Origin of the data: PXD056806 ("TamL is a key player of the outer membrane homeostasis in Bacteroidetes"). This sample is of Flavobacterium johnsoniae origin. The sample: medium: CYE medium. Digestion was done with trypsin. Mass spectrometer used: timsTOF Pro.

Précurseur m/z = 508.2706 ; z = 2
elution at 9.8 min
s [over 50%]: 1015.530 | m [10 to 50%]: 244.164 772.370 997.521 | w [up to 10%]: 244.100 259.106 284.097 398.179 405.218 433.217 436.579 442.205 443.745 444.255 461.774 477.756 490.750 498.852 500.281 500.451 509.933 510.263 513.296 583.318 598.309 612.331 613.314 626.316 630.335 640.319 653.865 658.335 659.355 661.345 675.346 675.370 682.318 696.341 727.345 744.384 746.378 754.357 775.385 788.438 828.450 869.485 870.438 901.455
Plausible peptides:
1. EFRPQNPK, confident
Mods: none; Monoisotopic mass: 1014.5247 Da; Mass error: +1.9 ppm; Share of listed intensity explained: 60%; Backbone bonds with an ion: 4 of 7; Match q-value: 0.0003; Protein's organism: Flavobacterium johnsoniae
Peak labels: 244.16 y2; 259.11 b2-H2O; 405.22 a3; 433.22 b3; 443.75 y7++; 583.32 y5; 630.34 a5; 640.32 b5-H2O; 658.34 b5; 754.36 b6-H2O; 772.37 b6; 1015.53 prec